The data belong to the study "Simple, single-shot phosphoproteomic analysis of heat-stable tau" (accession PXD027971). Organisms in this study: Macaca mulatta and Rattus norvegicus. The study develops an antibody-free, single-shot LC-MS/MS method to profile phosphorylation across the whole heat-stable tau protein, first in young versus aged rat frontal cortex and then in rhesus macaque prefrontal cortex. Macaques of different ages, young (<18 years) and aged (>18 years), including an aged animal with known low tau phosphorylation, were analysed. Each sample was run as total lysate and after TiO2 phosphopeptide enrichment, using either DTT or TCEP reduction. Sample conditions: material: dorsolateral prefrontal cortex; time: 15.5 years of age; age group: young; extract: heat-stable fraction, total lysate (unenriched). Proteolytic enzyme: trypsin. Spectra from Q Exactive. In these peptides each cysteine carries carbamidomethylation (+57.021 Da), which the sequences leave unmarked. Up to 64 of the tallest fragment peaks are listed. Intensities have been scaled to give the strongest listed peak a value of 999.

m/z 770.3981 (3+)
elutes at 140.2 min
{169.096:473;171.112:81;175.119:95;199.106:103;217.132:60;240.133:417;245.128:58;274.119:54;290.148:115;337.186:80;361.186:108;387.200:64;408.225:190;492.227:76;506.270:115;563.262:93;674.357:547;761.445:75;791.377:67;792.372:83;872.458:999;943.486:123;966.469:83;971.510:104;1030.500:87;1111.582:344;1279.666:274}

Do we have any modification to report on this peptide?
The answer is no.

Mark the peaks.
y1 +R at 175.119, y4 +PFS at 506.270, y6 +PA at 674.357, y8 +PT at 872.458, y9 +A at 943.486, y11 +PA at 1111.582, y13 +PA at 1279.666, b3 +AAF at 290.148, b4 +A at 361.186, b5 +M at 492.227, b6 +A at 563.262, b8 +LD at 791.377, b11 +PAA at 1030.500, y4-NH3²⁺ at 245.128, y20-NH3²⁺ at 966.469, internal-PA at 169.096, internal-PT-CO at 171.112, internal-PT at 199.106, internal-PAA at 240.133, internal-AMA at 274.119, internal-PAAP at 337.186, internal-PAAPA at 408.225

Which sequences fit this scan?
AAFAMALDPAAPAPAAPTPAPFSR - 0.99

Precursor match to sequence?
Referenced to the computed m/z of 770.3964, the error is +2.2 ppm.

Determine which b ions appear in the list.
b3, b4, b5, b6, b8 and b11.

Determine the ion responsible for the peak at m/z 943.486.
The ion at m/z 943.486 is y9, corresponding to the last 9 residues (APTPAPFSR), charge 1+.

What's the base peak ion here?
m/z 872.458: y8, the last 8 residues (PTPAPFSR), charge 1+.